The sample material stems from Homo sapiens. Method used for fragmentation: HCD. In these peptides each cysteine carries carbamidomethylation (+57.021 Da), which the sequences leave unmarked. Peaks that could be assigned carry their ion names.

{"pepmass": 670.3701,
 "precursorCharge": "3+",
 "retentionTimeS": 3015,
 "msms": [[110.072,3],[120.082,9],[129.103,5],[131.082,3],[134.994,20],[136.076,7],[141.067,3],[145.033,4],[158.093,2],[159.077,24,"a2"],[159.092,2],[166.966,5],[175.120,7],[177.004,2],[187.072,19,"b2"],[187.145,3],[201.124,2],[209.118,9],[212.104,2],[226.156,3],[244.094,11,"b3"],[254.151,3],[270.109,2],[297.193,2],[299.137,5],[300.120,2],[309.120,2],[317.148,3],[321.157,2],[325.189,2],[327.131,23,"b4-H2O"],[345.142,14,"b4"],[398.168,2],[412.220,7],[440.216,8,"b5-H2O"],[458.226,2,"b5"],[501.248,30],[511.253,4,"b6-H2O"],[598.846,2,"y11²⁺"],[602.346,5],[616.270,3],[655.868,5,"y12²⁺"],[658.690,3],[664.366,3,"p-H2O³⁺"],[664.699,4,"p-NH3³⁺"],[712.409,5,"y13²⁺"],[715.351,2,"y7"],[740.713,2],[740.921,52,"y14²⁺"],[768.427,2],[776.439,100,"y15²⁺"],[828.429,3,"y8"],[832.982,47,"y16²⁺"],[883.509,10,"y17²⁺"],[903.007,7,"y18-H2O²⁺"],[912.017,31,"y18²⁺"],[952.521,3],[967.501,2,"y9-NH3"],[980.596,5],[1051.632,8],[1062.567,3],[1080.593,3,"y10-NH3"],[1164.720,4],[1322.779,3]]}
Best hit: DAGTIAGLNVLRIINEPTAA (90%)
Modified residues: none; Elemental formula: C87H149N25O29; Intensity explained: 66%; Protein match: Heat shock cognate 71 kDa protein (HSPA8, P11142); Residues: 160-179; Species: Homo sapiens; Precursor neutral mass: 2008.088 Da; Order taken from the database: D1-A2, V10-R12, I14-A20